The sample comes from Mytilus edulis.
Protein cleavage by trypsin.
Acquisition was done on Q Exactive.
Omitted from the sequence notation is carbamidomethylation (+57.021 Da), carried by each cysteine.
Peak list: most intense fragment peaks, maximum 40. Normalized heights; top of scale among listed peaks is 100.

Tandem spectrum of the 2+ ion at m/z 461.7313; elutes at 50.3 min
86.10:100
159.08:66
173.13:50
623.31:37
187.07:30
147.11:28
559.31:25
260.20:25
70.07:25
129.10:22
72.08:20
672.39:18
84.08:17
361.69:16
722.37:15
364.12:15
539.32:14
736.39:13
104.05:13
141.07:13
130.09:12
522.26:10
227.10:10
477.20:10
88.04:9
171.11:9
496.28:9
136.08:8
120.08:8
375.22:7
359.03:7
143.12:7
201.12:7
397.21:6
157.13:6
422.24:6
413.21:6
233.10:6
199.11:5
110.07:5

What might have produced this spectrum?
DALTM(ox)DIK
Estimated probability: 0.99

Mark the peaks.
84.08 imm(K-NH3), 86.10 imm(L/I), 88.04 a1, 104.05 imm(M), 129.10 y1-H2O, 130.09 y1-NH3, 147.11 y1, 159.08 a2, 187.07 b2, 260.20 y2, 364.12 internal-TM(ox)D, 375.22 y3, 477.20 internal-LTM(ox)D, 522.26 y4, 559.31 y5-CH4SO, 623.31 y5, 672.39 y6-CH4SO, 736.39 y6

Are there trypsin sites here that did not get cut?
Missed sites: 0.

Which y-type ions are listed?
y1, y2, y3, y4, y5 and y6.

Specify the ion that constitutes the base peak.
The peak at m/z 86.10 is assigned to imm(L/I), which represents the immonium ion of leucine or isoleucine.